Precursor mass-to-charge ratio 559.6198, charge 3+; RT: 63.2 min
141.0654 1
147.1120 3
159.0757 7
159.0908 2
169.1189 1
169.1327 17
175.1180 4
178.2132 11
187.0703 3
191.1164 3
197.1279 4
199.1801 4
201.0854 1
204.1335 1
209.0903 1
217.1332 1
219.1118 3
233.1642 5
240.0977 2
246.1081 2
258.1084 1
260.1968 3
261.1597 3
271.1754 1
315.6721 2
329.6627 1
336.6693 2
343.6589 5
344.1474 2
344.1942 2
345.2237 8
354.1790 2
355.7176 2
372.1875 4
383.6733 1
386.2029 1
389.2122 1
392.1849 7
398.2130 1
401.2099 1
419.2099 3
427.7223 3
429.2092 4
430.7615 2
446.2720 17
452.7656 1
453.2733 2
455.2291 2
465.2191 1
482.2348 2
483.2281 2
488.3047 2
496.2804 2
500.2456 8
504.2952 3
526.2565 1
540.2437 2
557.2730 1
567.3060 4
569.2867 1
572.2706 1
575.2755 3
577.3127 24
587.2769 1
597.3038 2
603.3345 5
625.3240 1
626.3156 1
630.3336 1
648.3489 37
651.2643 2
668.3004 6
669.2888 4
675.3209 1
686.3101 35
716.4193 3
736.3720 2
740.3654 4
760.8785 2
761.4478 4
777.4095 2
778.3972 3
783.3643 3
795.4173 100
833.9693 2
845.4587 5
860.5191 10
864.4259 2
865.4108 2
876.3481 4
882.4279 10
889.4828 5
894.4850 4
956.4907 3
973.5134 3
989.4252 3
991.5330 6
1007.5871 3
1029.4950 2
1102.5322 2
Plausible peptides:
  GEK(+114.04)EQPVFAMTGLR [confident, 99%]
Modifications: a diglycine remnant of ubiquitin on K3
Formula: C72H117N21O23S
Calculated monoisotopic mass: 1675.8352 Da
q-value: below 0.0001
Source protein: Acylglycerol kinase, mitochondrial (AGK, Q53H12)
Species: Homo sapiens
Measured neutral mass: 1675.838 Da
Interpreted peaks: 175.1180 is y1 | 345.2237 is y3 | 446.2720 is y4 | 577.3127 is y5 | 648.3489 is y6 | 795.4173 is y7 | 398.2130 is y7++ | 894.4850 is y8 | 991.5330 is y9 | 187.0703 is b2 | 429.2092 is b3 | 686.3101 is b5 | 343.6589 is b5++ | 783.3643 is b6 | 392.1849 is b6++ | 882.4279 is b7 | 1029.4950 is b8 | 271.1754 is y2-NH3 | 630.3336 is y6-H2O | 315.6721 is y6-H2O++ | 777.4095 is y7-H2O | 778.3972 is y7-NH3 | 540.2437 is b4-H2O | 668.3004 is b5-H2O | 669.2888 is b5-NH3 | 383.6733 is b6-NH3++ | 864.4259 is b7-H2O | 865.4108 is b7-NH3 | 159.0757 is a2 | 401.2099 is a3 | 169.1327 is int PV-CO | 191.1164 is int FA-CO | 197.1279 is int PV | 219.1118 is int FA | 240.0977 is int EQ-H2O | 258.1084 is int EQ | 344.1942 is int PVF | 354.1790 is int EK(+114.04)-H2O | 372.1875 is int EK(+114.04) | 482.2348 is int K(+114.04)EQ-H2O | 500.2456 is int K(+114.04)EQ

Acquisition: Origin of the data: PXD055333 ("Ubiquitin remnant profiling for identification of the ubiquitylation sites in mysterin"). The sample material stems from Homo sapiens. Conditions of this sample: strain: HEK293T; material: cells; genotype: mysterin RING finger mutant (H4014N) overexpression; extract: K-ε-GG ubiquitin remnant peptide enrichment. Digestion of the proteins employed trypsin. MS instrument: Orbitrap Fusion Lumos | fragmentation: HCD.